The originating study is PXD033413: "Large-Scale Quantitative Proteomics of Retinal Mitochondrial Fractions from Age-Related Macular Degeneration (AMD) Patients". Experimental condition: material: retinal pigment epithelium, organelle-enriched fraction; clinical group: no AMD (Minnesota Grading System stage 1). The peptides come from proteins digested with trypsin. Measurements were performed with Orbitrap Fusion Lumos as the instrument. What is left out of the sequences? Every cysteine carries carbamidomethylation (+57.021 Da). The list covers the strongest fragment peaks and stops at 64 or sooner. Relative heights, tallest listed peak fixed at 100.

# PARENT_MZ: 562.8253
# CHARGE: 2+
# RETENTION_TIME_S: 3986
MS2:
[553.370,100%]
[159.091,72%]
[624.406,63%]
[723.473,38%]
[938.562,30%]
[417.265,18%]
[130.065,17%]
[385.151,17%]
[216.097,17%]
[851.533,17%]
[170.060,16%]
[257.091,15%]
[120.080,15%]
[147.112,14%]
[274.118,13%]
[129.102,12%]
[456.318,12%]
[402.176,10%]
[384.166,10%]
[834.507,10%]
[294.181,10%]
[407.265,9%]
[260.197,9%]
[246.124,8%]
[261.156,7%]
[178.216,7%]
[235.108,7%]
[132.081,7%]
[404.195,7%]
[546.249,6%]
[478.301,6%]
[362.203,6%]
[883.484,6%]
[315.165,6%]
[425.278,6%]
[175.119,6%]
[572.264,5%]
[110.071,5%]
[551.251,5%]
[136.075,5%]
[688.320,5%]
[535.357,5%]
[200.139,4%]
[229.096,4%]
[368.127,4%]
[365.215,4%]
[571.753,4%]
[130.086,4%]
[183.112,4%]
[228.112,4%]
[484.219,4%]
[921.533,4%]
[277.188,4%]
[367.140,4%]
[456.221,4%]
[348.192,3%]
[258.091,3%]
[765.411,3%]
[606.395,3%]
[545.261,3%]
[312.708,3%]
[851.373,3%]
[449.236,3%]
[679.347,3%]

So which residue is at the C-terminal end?
Lysine, symbol K.

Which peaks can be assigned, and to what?
y1 +K at 147.112 | y2 +L at 260.197 | y4 +PV at 456.318 | y5 +P at 553.370 | y5^2 at 277.188 | y6 +A at 624.406 | y6^2 at 312.708 | y7 +V at 723.473 | y8 +Q at 851.533 | y9 +S at 938.562 | b2 +WS at 274.118 | b3 +Q at 402.176 | y1-H2O at 129.102 | y1-NH3 at 130.086 | y8-NH3 at 834.507 | y9-NH3 at 921.533 | b3-H2O at 384.166 | b3-NH3 at 385.151 | b4-NH3 at 484.219 | a2 at 246.124 | internal SQ at 216.097 | internal PPV at 294.181 | internal SQV at 315.165 | internal VAPP at 365.215 | internal PPVL at 407.265 | imm(W) at 159.091

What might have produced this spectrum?
WSQVAPPVLK
Posterior probability: 0.99

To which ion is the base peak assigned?
The ion y5 gives the peak at m/z 553.370; it corresponds to the last 5 residues (PPVLK), charge 1+.

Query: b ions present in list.
b2 and b3.

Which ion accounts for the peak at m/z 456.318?
m/z 456.318 is assigned as y4, that is, the last 4 residues (PVLK), charge 1+.